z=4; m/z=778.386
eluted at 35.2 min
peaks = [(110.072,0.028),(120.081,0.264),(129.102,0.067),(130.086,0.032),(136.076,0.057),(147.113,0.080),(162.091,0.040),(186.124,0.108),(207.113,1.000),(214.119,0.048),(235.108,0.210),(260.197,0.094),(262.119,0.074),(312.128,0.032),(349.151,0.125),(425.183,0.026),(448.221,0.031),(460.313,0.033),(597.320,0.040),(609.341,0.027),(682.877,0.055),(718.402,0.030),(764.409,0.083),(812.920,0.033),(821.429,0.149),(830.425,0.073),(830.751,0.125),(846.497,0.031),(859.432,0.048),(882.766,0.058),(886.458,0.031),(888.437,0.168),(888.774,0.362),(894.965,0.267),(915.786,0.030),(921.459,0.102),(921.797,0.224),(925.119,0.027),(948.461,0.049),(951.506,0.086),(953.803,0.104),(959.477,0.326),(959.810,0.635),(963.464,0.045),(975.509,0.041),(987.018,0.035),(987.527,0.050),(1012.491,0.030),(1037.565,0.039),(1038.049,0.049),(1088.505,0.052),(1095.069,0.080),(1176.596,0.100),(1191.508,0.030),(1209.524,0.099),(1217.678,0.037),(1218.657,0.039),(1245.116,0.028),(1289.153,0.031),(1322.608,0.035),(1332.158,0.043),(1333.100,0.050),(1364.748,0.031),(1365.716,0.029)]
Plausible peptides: {"SFNVSSHYDTAIFNYFNKEKEETVLK": "99%"}
Calculated monoisotopic mass: 3109.5033 Da
Share of listed intensity explained: 87%
Cleavages seen: 19 of 25
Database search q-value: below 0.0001
Protein match: Bifunctional purine biosynthesis protein PurH (purH, F0RCD0)
Species: Cellulophaga lytica
Measured neutral mass: 3109.515 Da
Peak annotations:
| m/z | ion |
|---|---|
| 110.072 | imm H |
| 120.081 | imm F |
| 129.102 | y1-18 |
| 130.086 | y1-17 |
| 136.076 | imm Y |
| 147.113 | y1 |
| 186.124 | int(NV-28) |
| 207.113 | a2 |
| 214.119 | int(NV) |
| 235.108 | b2 |
| 260.197 | y2 |
| 262.119 | int(FN) |
| 312.128 | int(SSH) |
| 349.151 | b3 |
| 425.183 | int(FNY) |
| 448.221 | b4 |
| 460.313 | y4 |
| 609.341 | y10(2+) |
| 682.877 | y11(2+) |
| 718.402 | y6 |
| 764.409 | y12(2+) |
| 812.920 | y13-17(2+) |
| 821.429 | y13(2+) |
| 830.425 | y20(3+) |
| 846.497 | y7 |
| 859.432 | y21(3+) |
| 886.458 | y14-17(2+) |
| 888.437 | y22(3+) |
| 888.774 | y22(3+) M+1 |
| 894.965 | y14(2+) |
| 921.459 | y23(3+) |
| 921.797 | y23(3+) M+1 |
| 951.506 | y15(2+) |
| 959.477 | y24(3+) |
| 959.810 | y24(3+) M+1 |
| 987.018 | y16(2+) |
| 987.527 | y16(2+) M+1 |
| 1095.069 | y18(2+) |
| 1176.596 | y19(2+) |
| 1191.508 | b11-18 |
| 1209.524 | b11 |
| 1217.678 | y10 |
| 1245.116 | y20(2+) |
| 1322.608 | b12 |
| 1332.158 | y22(2+) |
| 1364.748 | y11 |

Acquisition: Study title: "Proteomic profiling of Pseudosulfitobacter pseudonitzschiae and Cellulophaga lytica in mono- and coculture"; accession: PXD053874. Organisms in this study: Cellulophaga lytica and Pseudosulfitobacter pseudonitzschiae. Sample details: material: cells from agar colonies; medium: RMAR agar (1.2% agar). Peptides were generated by digestion with trypsin. These are HCD spectra acquired on Orbitrap Exploris 480.